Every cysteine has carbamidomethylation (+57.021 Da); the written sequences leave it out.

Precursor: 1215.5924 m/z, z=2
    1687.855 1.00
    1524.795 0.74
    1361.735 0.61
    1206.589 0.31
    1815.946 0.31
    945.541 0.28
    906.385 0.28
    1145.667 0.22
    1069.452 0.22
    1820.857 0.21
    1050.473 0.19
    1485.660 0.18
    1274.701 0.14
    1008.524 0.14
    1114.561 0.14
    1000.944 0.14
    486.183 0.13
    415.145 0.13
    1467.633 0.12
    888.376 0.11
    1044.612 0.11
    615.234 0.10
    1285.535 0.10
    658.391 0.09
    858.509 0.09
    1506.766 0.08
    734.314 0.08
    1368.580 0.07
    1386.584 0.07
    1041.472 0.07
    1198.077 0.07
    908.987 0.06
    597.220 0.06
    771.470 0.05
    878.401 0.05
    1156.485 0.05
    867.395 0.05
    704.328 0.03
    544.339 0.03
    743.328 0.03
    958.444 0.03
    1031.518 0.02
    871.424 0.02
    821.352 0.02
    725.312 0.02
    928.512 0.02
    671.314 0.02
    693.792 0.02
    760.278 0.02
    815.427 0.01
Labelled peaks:
| m/z | ion |
|---|---|
| 544.339 | y5 |
| 658.391 | y6 +N |
| 771.470 | y7 +L |
| 858.509 | y8 +S |
| 945.541 | y9 +S |
| 1044.612 | y10 +V |
| 1145.667 | y11 +T |
| 1274.701 | y12 +E |
| 1361.735 | y13 +S |
| 1524.795 | y14 +Y |
| 1687.855 | y15 +Y |
| 1815.946 | y16 +K |
| 1008.524 | y18 2+ +AE |
| 1114.561 | y20 2+ +PD |
| 415.145 | b4 |
| 486.183 | b5 +A |
| 615.234 | b6 +E |
| 743.328 | b7 +K |
| 906.385 | b8 +Y |
| 1069.452 | b9 +Y |
| 1156.485 | b10 +S |
| 1285.535 | b11 +E |
| 1386.584 | b12 +T |
| 693.792 | b12 2+ |
| 1485.660 | b13 +V |
| 1000.944 | b18 2+ |
| 1050.473 | b19 2+ +V |
| 928.512 | y9-NH3 |
| 1506.766 | y14-H2O |
| 597.220 | b6-H2O |
| 725.312 | b7-H2O |
| 888.376 | b8-H2O |
| 1368.580 | b12-H2O |
| 1467.633 | b13-H2O |
| 734.314 | b13-H2O 2+ |
| 821.352 | b15-H2O 2+ |
| 1041.472 | b19-H2O 2+ |
| 1206.589 | parent-H2O 2+ |
| 704.328 | PDAEKY internal |
Candidates:
  S[Formyl]SPDAEKYYSETVSSLNNVLAK (prob. 30%)
  SS[Formyl]PDAEKYYSETVSSLNNVLAK (prob. 30%)
  [Formyl]-SSPDAEKYYSETVSSLNNVLAK (prob. 30%)
Positional isomers that this scan does not fully resolve.
Neutral mass: 2429.170 Da

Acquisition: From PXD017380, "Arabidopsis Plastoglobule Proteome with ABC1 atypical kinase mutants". The sample comes from Arabidopsis thaliana. Proteolysis was carried out with trypsin. Instrument: Q Exactive.